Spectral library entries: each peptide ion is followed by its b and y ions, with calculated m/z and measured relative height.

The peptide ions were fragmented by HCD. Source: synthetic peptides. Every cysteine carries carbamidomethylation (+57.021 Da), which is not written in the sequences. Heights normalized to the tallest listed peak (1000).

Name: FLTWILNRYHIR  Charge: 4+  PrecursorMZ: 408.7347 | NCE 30
moz 175.119; rel 234; ion y1
moz 261.160; rel 46; ion b2
moz 288.203; rel 84; ion y2
moz 362.207; rel 45; ion b3
moz 424.244; rel 30; ion y9 3+
moz 425.262; rel 30; ion y3
moz 429.738; rel 277; ion y6 2+
moz 486.280; rel 889; ion y7 2+
moz 542.822; rel 1000; ion y8 2+
moz 588.325; rel 39; ion y4
moz 635.862; rel 485; ion y9 2+
moz 686.386; rel 237; ion y10 2+

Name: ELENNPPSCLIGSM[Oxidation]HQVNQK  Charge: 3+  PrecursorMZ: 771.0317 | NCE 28
moz 147.113; rel 11; ion y1
moz 195.111; rel 10; ion y3 2+
moz 243.134; rel 62; ion b2
moz 372.177; rel 41; ion b3
moz 389.214; rel 34; ion y3
moz 486.219; rel 11; ion b4
moz 522.748; rel 43; ion y9 2+
moz 579.290; rel 13; ion y10 2+
moz 600.262; rel 57; ion b5
moz 635.832; rel 16; ion y11 2+
moz 759.364; rel 52; ion y13 2+
moz 807.890; rel 183; ion y14 2+
moz 856.416; rel 1000; ion y15 2+
moz 913.438; rel 126; ion y16 2+
moz 961.940; rel 20; ion b17 2+
moz 970.459; rel 71; ion y17 2+
moz 1034.981; rel 47; ion y18 2+
moz 1044.489; rel 59; ion y9
moz 1157.573; rel 12; ion y10

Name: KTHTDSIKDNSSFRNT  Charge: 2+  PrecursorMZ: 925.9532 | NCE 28
moz 367.209; rel 169; ion b3
moz 583.283; rel 345; ion b5
moz 624.310; rel 85; ion y5
moz 670.315; rel 69; ion b6
moz 742.852; rel 72; ion y13 2+
moz 783.400; rel 178; ion b7
moz 809.403; rel 91; ion b14 2+
moz 811.382; rel 1000; ion y14 2+
moz 825.385; rel 571; ion y7
moz 861.906; rel 725; ion y15 2+
moz 866.424; rel 193; ion b15 2+
moz 911.495; rel 163; ion b8
moz 940.412; rel 313; ion y8
moz 1026.521; rel 174; ion b9
moz 1068.507; rel 248; ion y9
moz 1181.591; rel 108; ion y10
moz 1268.623; rel 206; ion y11
moz 1383.650; rel 105; ion y12